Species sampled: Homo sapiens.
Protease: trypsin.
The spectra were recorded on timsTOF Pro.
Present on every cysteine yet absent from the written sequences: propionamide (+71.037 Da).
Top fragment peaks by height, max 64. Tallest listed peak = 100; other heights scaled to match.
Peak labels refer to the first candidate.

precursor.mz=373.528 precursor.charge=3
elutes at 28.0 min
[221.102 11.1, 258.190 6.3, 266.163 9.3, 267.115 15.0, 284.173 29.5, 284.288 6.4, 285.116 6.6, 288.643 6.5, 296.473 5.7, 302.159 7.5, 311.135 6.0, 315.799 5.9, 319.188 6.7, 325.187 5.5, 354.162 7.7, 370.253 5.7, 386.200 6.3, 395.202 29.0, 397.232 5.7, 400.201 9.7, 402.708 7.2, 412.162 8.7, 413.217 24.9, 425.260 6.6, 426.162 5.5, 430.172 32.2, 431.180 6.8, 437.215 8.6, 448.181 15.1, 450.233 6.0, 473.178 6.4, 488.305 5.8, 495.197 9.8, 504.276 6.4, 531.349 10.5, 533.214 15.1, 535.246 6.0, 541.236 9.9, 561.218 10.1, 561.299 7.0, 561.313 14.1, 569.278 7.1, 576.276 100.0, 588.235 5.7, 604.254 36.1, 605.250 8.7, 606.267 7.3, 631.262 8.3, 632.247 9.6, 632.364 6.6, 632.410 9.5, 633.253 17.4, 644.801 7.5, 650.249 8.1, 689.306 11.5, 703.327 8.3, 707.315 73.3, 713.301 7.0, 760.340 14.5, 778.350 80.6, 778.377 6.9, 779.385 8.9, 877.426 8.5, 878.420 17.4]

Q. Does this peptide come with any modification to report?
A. No, there is none to report.

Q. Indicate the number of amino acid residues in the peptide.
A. It contains 10 residues.

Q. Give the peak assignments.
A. 576.276 y_4 | 778.350 y_6 | 707.315 y_5 | 430.172 int YEH | 284.173 y_2 | 395.202 y_3-H2O | 413.217 y_3 | 760.340 y_6-H2O | 689.306 y_5-H2O | 266.163 y_2-H2O | 412.162 int YEH-H2O | 877.426 y_7 | 354.162 y_5++ | 288.643 y_4++

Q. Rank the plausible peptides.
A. GALVAMYEHK, high, 99%

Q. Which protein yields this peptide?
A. Glucose-6-phosphate isomerase (GPI, P06744), residues 488 to 497.

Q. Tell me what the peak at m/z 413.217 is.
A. mz=413.217; ion=y_3; description=the last 3 residues (EHK), charge 1+

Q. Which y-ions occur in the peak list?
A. y2, y3, y4, y5, y6 and y7.

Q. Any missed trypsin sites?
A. No site was missed.